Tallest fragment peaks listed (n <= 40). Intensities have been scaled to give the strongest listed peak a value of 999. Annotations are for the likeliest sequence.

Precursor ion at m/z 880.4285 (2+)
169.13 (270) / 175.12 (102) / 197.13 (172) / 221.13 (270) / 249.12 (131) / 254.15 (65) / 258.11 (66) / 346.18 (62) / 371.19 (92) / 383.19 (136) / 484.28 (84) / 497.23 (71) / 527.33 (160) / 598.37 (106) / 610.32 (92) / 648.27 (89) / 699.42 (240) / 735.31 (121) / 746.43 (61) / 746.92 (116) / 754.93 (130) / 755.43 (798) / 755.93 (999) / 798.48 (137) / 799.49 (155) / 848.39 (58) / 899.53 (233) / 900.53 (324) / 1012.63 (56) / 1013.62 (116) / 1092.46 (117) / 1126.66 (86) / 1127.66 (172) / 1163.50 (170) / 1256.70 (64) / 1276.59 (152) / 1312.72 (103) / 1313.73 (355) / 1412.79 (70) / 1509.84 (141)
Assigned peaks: {"175.12": "y1+", "648.27": "y5+", "735.31": "y6+", "848.39": "y7+", "1092.46": "y9+", "1163.50": "y10+", "1276.59": "y11+", "258.11": "b3+", "371.19": "b4+", "484.28": "b5+"}
Candidate: AGELLLADEISPDTC(cam)R
Reliability: 0.99
Other candidates: none
Explained intensity: 15%
Backbone bonds with an ion: 9 of 15
Measured neutral mass: 1758.842 Da
Order not fixed by the main ion series: A1-E3, D8-E9, P12-C15

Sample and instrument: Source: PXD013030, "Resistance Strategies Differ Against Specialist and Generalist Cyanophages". Sample conditions: organism: Synechococcus; treatment: cyanophage infection. The peptides come from proteins digested with trypsin. Instrument: Q Exactive, HCD.